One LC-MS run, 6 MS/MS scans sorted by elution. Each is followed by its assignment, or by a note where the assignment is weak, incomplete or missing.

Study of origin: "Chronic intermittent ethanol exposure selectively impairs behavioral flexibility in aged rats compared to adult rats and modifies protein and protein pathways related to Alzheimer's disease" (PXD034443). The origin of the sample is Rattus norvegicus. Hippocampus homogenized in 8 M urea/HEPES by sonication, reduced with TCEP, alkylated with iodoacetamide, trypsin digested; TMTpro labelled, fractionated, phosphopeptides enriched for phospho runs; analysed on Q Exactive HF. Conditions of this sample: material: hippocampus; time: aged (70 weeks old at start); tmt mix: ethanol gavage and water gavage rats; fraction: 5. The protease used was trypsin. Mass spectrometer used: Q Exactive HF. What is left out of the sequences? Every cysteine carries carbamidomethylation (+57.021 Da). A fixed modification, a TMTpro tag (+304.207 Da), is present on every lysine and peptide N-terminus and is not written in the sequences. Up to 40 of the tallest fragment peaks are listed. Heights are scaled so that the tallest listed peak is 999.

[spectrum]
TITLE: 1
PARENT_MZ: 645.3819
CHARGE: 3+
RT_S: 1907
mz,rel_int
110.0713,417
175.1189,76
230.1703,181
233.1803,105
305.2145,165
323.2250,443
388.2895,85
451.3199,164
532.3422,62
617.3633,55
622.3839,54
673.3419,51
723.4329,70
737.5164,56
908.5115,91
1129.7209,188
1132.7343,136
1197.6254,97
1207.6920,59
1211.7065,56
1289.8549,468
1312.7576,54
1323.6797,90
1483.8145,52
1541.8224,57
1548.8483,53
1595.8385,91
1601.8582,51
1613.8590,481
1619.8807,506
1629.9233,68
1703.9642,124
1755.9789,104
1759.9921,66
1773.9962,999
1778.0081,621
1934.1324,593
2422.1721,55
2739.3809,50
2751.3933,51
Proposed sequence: KTGMGGATGNK (good, 85%)
Modifications: only the fixed ones
Calculated monoisotopic mass: 1933.1237 Da
From protein: Synaptojanin-1 (Synj1, Q62910)
Neutral mass: 1933.124 Da
Fragment annotation: 1934.13 = parent | 305.21 = tag ion | 451.32 = y1 | 1197.63 = y10 | 908.51 = y7 | 723.43 = y4 | 737.52 = b1 | 1211.71 = b7 | 1312.76 = b8 | 622.38 = y3 | 1483.81 = b10

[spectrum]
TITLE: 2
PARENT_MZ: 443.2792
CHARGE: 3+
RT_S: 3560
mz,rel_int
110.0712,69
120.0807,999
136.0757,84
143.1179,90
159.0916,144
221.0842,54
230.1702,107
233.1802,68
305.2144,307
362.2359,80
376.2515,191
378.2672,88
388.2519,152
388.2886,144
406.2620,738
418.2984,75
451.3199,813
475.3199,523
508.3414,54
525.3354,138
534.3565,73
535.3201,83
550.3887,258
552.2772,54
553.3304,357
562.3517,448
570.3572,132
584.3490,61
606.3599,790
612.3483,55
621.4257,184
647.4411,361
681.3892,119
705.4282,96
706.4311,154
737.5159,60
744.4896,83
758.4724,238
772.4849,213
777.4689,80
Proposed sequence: AGTFLT(-18.01)K (fair, 75%)
Neutral mass: 1326.816 Da
Fragment annotation: 120.08 = F immonium | 451.32 = y1 | 647.44 = y3 | 305.21 = tag ion | 376.25 = b1 | 681.39 = b4 | 534.36 = y2

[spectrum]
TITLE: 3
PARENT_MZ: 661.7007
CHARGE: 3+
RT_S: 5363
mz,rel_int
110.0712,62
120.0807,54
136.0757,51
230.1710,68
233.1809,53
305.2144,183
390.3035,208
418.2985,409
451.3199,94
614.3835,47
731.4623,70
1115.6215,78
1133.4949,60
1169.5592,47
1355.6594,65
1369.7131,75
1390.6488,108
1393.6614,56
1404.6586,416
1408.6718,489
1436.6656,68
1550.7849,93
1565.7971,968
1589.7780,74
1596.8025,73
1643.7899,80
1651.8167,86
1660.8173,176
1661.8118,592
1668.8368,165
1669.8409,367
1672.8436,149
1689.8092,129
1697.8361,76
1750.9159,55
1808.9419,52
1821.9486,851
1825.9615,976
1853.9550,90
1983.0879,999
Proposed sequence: IPLSVCFPEYK with a sodium ion in place of a proton (+21.982 Da) (unlocalised) (good, 90%)
From protein: Guanine nucleotide-binding protein G(z) subunit alpha (Gnaz, P19627)
Neutral mass: 1982.080 Da
Fragment annotation: 1983.09 = parent | 1565.80 = y10 | 418.30 = b1 | 390.30 = a1 | 305.21 = tag ion | 451.32 = y1 | 1369.71 = b9 | 1355.66 = y8 | 120.08 = F immonium | 136.08 = Y immonium | 614.38 = y2 | 1169.56 = y6

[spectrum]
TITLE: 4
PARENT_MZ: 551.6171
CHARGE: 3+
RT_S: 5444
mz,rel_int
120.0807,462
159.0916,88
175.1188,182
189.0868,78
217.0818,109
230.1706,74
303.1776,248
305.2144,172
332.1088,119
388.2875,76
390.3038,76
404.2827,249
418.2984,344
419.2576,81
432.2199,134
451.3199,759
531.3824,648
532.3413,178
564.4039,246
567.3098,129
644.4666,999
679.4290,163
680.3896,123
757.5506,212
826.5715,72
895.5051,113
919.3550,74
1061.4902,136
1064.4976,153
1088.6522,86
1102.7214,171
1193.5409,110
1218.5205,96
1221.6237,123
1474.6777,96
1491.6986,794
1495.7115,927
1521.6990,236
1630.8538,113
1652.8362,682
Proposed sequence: LWLFGYDEQR, carrying a sodium ion in place of a proton (+21.982 Da) at an undetermined site (tentative, 40%)
Neutral mass: 1651.829 Da
Fragment annotation: 1652.84 = parent | 120.08 = F immonium | 418.30 = b1 | 303.18 = y2 | 175.12 = y1 | 305.21 = tag ion | 432.22 = y3 | 1221.62 = b7 | 1218.52 = y9-NH3 | 159.09 = W immonium | 390.30 = a1 | 919.36 = y7-NH3

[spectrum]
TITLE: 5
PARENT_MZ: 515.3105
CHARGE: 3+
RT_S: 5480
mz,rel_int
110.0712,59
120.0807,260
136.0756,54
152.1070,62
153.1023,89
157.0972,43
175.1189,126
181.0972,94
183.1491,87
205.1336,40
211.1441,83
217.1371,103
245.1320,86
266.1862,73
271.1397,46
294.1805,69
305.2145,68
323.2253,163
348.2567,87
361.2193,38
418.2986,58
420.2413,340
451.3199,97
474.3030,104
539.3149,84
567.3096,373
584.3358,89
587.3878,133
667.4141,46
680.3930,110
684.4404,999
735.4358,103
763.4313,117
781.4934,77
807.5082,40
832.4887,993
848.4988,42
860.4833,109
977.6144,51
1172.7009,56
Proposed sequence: DFLT(-18.01)PPLLSVR (good, 90%)
Modifications: dehydration on T4
Calculated monoisotopic mass: 1542.9095 Da
From protein: AP-2 complex subunit alpha (Ap2a1, A0A8I6A4J2)
Neutral mass: 1542.910 Da
Fragment annotation: 684.44 = y6 | 832.49 = a5 | 567.31 = b2 | 420.24 = b1 | 120.08 = F immonium | 587.39 = y5 | 175.12 = y1 | 763.43 = b4 | 680.39 = b3 | 860.48 = b5 | 474.30 = y4 | 735.44 = a4 | 181.10 = T(-18.01)P internal | 153.10 = T(-18.01)P-CO internal | 183.15 = PL-CO internal | 539.31 = a2 | 211.14 = PL internal | 781.49 = y7 | 294.18 = LT(-18.01)P internal | 305.21 = tag ion | 977.61 = y9 | 667.41 = y6-NH3 | 361.22 = y3

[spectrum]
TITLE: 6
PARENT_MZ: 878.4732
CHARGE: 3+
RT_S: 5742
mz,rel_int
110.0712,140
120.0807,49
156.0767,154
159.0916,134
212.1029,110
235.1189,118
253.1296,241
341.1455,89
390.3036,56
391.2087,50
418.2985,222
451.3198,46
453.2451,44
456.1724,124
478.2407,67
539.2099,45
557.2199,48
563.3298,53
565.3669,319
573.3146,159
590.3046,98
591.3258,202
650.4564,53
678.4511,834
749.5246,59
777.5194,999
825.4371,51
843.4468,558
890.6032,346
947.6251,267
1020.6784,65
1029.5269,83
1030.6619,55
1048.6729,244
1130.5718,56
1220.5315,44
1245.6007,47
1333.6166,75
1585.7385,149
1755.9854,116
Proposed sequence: IFLVLGTPNEDTWPGVHSLPH (firm, 99%)
Modifications: only the fixed ones
Calculated monoisotopic mass: 2632.3974 Da
Neutral mass: 2632.398 Da
Fragment annotation: 777.52 = b4 | 678.45 = b3 | 843.45 = y8 | 890.60 = b5 | 565.37 = b2 | 947.63 = b6 | 1048.67 = b7 | 253.13 = y2 | 418.30 = b1 | 591.33 = PGVHSL internal | 156.08 = y1 | 1585.74 = y14 | 110.07 = H immonium | 159.09 = W immonium | 456.17 = PNED internal | 235.12 = y2-H2O | 212.10 = PN internal | 590.30 = y5 | 341.15 = PNE internal | 1029.53 = y9 | 478.24 = PGVHS internal | 1020.68 = a7 | 749.52 = a4 | 1130.57 = y10 | 390.30 = a1 | 1030.66 = b7-H2O | 650.46 = a3 | 825.44 = y8-H2O | 391.21 = PGVH internal | 120.08 = F immonium | 557.22 = PNEDT internal | 1245.60 = y11 | 453.25 = y4